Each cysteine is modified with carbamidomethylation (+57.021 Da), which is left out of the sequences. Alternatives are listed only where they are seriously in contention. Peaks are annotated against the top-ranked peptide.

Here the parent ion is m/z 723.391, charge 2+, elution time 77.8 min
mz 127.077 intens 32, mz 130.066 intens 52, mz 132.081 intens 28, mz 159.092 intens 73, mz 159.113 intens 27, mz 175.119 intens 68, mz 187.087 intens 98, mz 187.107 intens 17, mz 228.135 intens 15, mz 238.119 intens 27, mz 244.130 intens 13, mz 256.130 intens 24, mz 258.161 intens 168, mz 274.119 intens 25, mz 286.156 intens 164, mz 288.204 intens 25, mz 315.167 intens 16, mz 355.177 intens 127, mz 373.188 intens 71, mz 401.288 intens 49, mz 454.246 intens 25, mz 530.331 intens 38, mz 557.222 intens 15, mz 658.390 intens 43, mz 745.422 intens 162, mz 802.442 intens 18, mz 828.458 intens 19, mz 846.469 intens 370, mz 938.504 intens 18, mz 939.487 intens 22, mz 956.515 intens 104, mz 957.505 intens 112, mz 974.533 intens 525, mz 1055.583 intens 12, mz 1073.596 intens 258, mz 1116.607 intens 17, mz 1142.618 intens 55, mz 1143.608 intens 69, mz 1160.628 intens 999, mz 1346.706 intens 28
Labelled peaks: 175.119 is y1 +R | 288.204 is y2 +L | 401.288 is y3 +L | 530.331 is y4 +E | 658.390 is y5 +Q | 745.422 is y6 +S | 846.469 is y7 +T | 974.533 is y8 +Q | 1073.596 is y9 +V | 1160.628 is y10 +S | 1346.706 is y11 +W | 286.156 is b2 +VW | 373.188 is b3 +S | 828.458 is y7-H2O | 956.515 is y8-H2O | 957.505 is y8-NH3 | 1055.583 is y9-H2O | 1142.618 is y10-H2O | 1143.608 is y10-NH3 | 355.177 is b3-H2O | 454.246 is b4-H2O | 258.161 is a2 | 159.113 is int(SV-CO) | 187.107 is int(SV) | 228.135 is int(VQ) | 274.119 is int(WS) | 315.167 is int(SVQ) | 159.092 is W immonium
Peptide: VWSVQTSQELLR, firm, 99%
Explained intensity: 91%; Cleavages seen: 11 of 11; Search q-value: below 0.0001; Order not fixed by the main ion series: none

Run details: Conditions of this sample: organism: Cuerna striata; material: spermatostyles (pooled from several males); extract: SDS-PAGE gel slice, in-gel tryptic digest; fraction: gel slice 2. Cleaved with trypsin. The mass spectrometer used for acquisition was Orbitrap Fusion Lumos.